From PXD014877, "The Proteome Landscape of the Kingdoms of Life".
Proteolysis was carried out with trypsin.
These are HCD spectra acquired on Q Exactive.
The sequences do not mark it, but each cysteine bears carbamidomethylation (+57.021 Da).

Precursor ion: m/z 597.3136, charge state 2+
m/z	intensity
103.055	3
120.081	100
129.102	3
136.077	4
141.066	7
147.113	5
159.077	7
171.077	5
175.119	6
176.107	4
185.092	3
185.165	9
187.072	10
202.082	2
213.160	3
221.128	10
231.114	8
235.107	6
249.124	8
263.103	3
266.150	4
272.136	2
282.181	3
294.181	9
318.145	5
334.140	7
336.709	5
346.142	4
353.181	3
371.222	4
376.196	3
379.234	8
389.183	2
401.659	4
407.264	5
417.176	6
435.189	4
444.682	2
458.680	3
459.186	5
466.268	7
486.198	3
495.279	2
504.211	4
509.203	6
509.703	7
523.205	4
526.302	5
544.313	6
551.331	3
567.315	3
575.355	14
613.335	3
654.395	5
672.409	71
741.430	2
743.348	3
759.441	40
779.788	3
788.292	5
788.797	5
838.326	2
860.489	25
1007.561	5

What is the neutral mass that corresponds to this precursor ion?
1192.613 Da = 2 × (m/z − 1.00728).

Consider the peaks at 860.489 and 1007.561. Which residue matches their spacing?
Measured gap 147.072 versus residue mass 147.068: a match to phenylalanine (F).

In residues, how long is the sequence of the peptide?
It contains 11 residues.

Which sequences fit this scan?
ADFTSPPALFK - 99%

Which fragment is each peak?
immonium F 120.08 | y6+ 672.41 | y7+ 759.44 | y8+ 860.49 | y5+ 575.36 | b2+ 187.07 | int FT-CO 221.13 | y2+ 294.18 | int FT-H2O 231.11 | int FT 249.12 | int PPAL 379.23 | b3+ 334.14 | a2+ 159.08 | int DF-CO 235.11 | b4-H2O+ 417.18 | y6++ 336.71 | y3+ 407.26 | y1+ 147.11 | y9+ 1007.56 | int PPALF 526.30 | y7-H2O++ 371.22 | b5-H2O+ 504.21 | int PPA 266.15 | b4+ 435.19 | int SPPA 353.18 | int DF 263.10 | y1-H2O+ 129.10 | int SP 185.09 | int PAL 282.18 | y7-H2O+ 741.43 | y9-H2O++ 495.28